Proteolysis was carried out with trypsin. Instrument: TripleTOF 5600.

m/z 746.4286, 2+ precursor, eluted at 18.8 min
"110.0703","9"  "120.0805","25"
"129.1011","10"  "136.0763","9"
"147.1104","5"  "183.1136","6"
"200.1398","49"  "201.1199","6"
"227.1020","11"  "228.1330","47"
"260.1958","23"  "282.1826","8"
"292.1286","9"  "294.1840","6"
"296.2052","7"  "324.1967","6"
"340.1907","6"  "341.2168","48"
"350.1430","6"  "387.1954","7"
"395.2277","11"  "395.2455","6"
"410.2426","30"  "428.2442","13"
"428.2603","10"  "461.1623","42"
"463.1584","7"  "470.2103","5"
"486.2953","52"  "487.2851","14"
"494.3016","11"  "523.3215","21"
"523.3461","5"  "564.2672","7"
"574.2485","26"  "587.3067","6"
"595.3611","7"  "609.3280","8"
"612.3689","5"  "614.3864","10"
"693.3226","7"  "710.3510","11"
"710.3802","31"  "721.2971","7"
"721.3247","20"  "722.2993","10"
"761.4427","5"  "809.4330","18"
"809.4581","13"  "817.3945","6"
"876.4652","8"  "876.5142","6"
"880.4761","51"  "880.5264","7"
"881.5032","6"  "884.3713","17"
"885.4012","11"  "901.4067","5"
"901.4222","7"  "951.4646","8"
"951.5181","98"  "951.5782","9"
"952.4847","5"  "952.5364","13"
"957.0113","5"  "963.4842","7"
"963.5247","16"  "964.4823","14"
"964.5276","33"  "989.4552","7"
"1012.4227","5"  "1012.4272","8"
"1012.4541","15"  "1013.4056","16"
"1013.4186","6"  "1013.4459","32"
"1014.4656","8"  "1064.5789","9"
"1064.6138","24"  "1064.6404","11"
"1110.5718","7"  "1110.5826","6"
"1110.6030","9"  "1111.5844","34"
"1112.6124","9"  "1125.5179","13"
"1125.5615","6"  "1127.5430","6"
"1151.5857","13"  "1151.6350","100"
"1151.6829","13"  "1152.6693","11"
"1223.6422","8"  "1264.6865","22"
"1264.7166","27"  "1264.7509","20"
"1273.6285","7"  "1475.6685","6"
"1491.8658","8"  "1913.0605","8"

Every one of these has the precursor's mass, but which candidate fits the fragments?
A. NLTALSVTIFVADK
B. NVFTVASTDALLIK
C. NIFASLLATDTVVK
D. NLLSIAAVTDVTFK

D; NLLSIAAVTDVTFK. In terms of matched b and y ions, the counts are 3 for A, 2 for B, 3 for C and 16 for D.

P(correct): 99%
Labelled peaks: 120.0805 Imm-F, 129.1011 y_1-H2O, 147.1104 y_1, 200.1398 a_2, 228.1330 b_2, 294.1840 y_2, 324.1967 b_3-NH3, 341.2168 b_3, 395.2277 y_3, 410.2426 b_4-H2O, 428.2442 b_4, 494.3016 y_4, 523.3215 b_5-H2O, 609.3280 y_5, 612.3689 b_6, 710.3802 y_6, 809.4330 y_7, 880.4761 y_8, 951.5181 y_9, 1064.6138 y_10, 1151.6350 y_11, 1264.7166 y_12